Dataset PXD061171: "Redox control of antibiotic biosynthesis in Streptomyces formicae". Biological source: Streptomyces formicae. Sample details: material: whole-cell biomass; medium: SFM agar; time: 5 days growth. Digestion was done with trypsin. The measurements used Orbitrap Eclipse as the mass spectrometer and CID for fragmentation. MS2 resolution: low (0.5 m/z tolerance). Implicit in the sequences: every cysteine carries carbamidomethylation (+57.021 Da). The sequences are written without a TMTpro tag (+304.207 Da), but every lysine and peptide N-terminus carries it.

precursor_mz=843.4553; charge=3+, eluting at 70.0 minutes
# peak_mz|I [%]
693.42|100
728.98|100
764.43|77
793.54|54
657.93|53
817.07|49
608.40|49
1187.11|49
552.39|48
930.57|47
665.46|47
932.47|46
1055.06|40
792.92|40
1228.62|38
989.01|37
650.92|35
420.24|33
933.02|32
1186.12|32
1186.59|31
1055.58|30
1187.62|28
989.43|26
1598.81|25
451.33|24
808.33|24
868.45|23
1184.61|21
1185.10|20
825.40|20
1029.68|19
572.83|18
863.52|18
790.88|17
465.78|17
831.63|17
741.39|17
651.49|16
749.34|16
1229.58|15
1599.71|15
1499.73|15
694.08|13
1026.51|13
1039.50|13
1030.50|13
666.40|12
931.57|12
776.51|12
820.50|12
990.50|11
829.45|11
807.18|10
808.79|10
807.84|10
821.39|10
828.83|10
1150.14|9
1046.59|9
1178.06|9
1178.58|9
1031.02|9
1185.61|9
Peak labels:
y(1)+ 451.33
y(2)+ 552.39
y(3)+ 665.46
y(4)+ 793.54
y(5)+ 930.57
y(5)++ 465.78
y(6)+ 1029.68
y(9)++ 650.92
y(16)++ 1055.06
b(1)+ 420.24
b(4)+ 749.34
b(5)+ 863.52
b(6)+ 1026.51
b(8)+ 1228.62
b(10)++ 694.08
b(11)+ 1499.73
b(12)+ 1598.81
b(13)++ 868.45
b(14)++ 932.47
b(15)++ 989.01
b(16)++ 1039.50
y(4)-NH3+ 776.51
b(11)-H2O++ 741.39
b(12)-H2O++ 790.88
y(3)+ isotope 666.40
y(5)+ isotope 931.57
y(6)+ isotope 1030.50
b(8)+ isotope 1229.58
b(12)+ isotope 1599.71
Putative IDs:
- N[Deamidated]ETVNYSDGTIVHQLTK (confidence 0.95)
Modifications: deamidation on N1; Elemental formula: C98[13C]14H180N24[15N]4O37; Monoisotopic mass: 2527.3415 Da; Precursor error: +1.0 ppm; Share of listed intensity explained: 43%; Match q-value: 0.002; Source protein: Streptogrisin-C (Serine protease C) (SGPC) (KY5_6144, A0A291QHT4); Residues: 323-339; Protein's organism: Streptomyces formicae; Order taken from the database: E2-V4, S7-D8, G9-T10